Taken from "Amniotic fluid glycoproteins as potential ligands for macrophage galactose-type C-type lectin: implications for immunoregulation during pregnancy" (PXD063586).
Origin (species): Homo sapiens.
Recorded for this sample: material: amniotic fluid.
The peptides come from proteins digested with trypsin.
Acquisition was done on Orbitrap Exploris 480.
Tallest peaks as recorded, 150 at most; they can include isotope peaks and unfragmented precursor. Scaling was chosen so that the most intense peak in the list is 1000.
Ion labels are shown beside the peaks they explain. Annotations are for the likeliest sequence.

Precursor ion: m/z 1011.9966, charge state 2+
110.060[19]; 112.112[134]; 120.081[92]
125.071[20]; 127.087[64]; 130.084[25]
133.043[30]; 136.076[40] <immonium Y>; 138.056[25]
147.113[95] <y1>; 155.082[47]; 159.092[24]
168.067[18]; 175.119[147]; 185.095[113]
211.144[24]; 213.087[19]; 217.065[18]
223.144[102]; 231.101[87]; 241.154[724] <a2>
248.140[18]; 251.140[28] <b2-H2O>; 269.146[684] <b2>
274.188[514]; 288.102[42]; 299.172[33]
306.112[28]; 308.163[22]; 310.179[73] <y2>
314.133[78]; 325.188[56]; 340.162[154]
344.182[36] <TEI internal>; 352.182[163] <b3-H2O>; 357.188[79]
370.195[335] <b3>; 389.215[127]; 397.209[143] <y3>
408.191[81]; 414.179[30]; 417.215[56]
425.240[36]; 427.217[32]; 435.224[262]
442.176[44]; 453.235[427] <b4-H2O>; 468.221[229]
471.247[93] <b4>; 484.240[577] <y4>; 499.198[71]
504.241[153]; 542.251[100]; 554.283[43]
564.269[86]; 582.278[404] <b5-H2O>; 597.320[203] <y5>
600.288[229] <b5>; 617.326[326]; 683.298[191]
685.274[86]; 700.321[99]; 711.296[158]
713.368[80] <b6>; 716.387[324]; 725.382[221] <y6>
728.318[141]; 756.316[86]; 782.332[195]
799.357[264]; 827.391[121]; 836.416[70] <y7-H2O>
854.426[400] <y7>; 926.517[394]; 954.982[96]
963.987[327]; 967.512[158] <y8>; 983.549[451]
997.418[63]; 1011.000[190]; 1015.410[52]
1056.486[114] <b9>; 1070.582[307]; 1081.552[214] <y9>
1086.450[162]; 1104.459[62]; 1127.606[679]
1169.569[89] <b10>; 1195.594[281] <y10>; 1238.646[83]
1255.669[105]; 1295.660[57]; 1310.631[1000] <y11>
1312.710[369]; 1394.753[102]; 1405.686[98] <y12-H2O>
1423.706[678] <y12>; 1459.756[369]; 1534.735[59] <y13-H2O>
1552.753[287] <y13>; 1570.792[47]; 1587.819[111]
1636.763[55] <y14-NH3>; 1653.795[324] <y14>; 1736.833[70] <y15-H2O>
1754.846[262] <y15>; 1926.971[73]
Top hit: (+26.02)-ELTTEIDNNIEQISSYK
Reliability: 85%
Alternatives: anything else, 15%
Modified residues: an acetaldehyde adduct on the N-terminus
Monoisotopic mass: 2021.9793 Da
Explained intensity: 48%
Bonds covered: 15 of 16
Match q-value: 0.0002
Species: Homo sapiens
Precursor neutral mass: 2021.979 Da